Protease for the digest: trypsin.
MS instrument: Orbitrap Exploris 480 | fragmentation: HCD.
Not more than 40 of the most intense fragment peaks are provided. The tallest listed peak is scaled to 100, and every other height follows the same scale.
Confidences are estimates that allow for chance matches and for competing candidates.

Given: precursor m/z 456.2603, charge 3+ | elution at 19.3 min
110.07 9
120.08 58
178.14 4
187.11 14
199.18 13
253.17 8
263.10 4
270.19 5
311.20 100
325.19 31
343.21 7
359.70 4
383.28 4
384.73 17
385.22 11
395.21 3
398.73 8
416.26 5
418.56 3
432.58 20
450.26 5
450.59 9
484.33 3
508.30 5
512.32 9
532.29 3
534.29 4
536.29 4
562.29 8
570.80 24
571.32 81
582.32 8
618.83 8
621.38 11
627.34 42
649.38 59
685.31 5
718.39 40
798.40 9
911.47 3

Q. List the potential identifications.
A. LIREHFDLRPA, 99%

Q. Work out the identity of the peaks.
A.
571.32,y5
649.38,b5
120.08,F immonium
627.34,y10^2+
718.39,y6
325.19,b5^2+
570.80,y9^2+
187.11,y2
199.18,a2
621.38,a5
385.22,DLR internal
110.07,H immonium
450.59,parent-NH3^3+
512.32,b4
618.83,y10-NH3^2+
562.29,y9-NH3^2+
582.32,b9-NH3^2+
398.73,b6^2+
343.21,y3
450.26,parent-H2O^3+
270.19,IR internal
359.70,y6^2+
263.10,FD internal
536.29,IREH internal
383.28,b3
484.33,a4
532.29,FDLR internal
418.56,y10^3+
911.47,b7